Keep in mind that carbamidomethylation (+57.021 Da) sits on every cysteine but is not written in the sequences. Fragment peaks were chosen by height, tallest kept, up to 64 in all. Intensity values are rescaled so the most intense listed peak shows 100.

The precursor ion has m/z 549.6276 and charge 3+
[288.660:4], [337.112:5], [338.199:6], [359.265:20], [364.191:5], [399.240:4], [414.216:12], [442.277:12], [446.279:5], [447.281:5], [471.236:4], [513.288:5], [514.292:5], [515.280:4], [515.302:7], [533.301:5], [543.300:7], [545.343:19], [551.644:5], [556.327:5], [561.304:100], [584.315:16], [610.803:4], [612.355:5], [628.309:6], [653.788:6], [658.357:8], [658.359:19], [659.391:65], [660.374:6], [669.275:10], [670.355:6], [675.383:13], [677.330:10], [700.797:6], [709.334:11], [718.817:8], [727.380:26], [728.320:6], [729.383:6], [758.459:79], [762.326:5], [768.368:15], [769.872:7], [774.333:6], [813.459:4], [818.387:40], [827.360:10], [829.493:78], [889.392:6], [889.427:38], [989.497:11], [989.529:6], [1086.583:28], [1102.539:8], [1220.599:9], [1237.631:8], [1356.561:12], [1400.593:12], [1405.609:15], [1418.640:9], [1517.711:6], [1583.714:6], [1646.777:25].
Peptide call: KLGFDPCAVNWLVK - 99%
PTMs: only the fixed ones; Elemental formula: C77H119N19O19S; Theoretical neutral mass: 1645.8650 Da; Cleavages seen: 8 of 13; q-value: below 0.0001; Precursor neutral mass: 1645.861 Da
Annotation: {"561.304": "b5", "758.459": "y6", "829.493": "y7", "659.391": "y5", "818.387": "b7", "889.427": "b8", "1086.583": "y9", "359.265": "y3", "545.343": "y4", "414.216": "int NWL", "658.357": "b6", "1102.539": "b10", "543.300": "b5-H2O", "989.529": "y8", "728.320": "int PCAVNW", "446.279": "b4", "399.240": "int WLV", "471.236": "int AVNW"}

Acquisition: The sample derives from Adineta vaga. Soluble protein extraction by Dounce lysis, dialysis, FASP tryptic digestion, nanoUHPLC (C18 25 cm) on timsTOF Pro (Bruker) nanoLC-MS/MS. Sample details: material: whole animal soluble protein extract. Proteolysis: trypsin. The peptides were measured on timsTOF Pro.